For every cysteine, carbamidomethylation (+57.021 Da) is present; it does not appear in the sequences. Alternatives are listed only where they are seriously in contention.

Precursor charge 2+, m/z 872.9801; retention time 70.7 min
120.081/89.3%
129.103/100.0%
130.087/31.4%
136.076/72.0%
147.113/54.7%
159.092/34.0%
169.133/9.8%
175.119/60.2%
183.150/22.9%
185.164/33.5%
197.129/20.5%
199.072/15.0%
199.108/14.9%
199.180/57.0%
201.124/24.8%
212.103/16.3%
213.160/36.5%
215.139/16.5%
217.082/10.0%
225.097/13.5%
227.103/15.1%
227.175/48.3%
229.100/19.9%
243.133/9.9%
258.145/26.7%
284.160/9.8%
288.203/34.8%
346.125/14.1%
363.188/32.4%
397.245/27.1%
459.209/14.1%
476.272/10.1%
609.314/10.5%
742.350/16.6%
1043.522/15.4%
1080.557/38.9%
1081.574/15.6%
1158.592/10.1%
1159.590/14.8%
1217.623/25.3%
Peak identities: 147.113 [y1 +K]; 363.188 [y3 +SE]; 476.272 [y4 +I]; 1080.557 [y9]; 1217.623 [y10 +H]; 609.314 [y10(2+)]; 227.175 [b2 +LL]; 129.103 [y1-H2O]; 130.087 [y1-NH3]; 258.145 [y2-H2O]; 397.245 [b4-H2O]; 199.180 [a2]; 120.081 [imm. F]
Suggested sequence: LLTSIHSIFEQISEK
Conf.: very likely
Modifications: none
Calculated monoisotopic mass: 1743.9407 Da
Explained intensity: 48%
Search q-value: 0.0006
Neutral mass: 1743.946 Da

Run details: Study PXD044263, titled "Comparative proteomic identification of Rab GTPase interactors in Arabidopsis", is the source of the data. Species: Arabidopsis thaliana. Experimental condition: strain: Col-0; material: roots; treatment: naphthyl acetic acid; dose: 5 µM; time: 3 days after treatment (17 days growth); medium: 0.3x Murashige and Skoog, 1% sucrose, liquid; extract: anti-GFP co-immunoprecipitation of crosslinked microsomes. Cleaved with trypsin. The mass spectrometer used for acquisition was Q Exactive.